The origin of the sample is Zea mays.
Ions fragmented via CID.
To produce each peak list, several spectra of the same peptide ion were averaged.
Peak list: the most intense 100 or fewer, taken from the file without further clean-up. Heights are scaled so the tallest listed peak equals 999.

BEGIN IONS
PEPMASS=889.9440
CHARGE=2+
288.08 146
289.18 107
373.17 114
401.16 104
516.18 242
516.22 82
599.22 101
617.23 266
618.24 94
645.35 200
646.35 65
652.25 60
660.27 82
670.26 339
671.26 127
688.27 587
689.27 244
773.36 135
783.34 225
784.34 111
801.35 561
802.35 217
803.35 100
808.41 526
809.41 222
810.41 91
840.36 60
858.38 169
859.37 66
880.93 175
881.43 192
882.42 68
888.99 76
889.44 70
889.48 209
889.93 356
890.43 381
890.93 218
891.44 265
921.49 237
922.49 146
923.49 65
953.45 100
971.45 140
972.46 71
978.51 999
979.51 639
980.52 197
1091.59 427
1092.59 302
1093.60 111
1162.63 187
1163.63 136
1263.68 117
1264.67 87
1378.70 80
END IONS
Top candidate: GDDLDTALGLYNEIAAK
Confidence in the match: secure
Matched intensity: 95%
Fragment matches:
b_3	288.08
y_3	289.18
a_4	373.17
b_4	401.16
b_5	516.18
b_6-H2O	599.22
b_6	617.23
b_6 M+1	618.24
y_6	645.35
y_6 M+1	646.35
a_7	660.27
b_7-H2O	670.26
b_7-H2O M+1	671.26
b_7	688.27
b_7 M+1	689.27
a_8	773.36
b_8-H2O	783.34
b_8-H2O M+1	784.34
b_8	801.35
b_8 M+1	802.35
b_8 M+2	803.35
y_7	808.41
y_7 M+1	809.41
y_7 M+2	810.41
b_9-H2O	840.36
b_9	858.38
b_9 M+1	859.37
precursor-H2O^2+	880.93
precursor-H2O^2+ M+1	881.43
precursor^2+	889.93
precursor^2+ M+1	890.43
precursor^2+ M+2	890.93
precursor^2+ M+3	891.44
y_8	921.49
y_8 M+1	922.49
y_8 M+2	923.49
b_10-H2O	953.45
b_10	971.45
b_10 M+1	972.46
y_9	978.51
y_9 M+1	979.51
y_9 M+2	980.52
y_10	1091.59
y_10 M+1	1092.59
y_10 M+2	1093.60
y_11	1162.63
y_11 M+1	1163.63
y_12	1263.68
y_12 M+1	1264.67
y_13	1378.70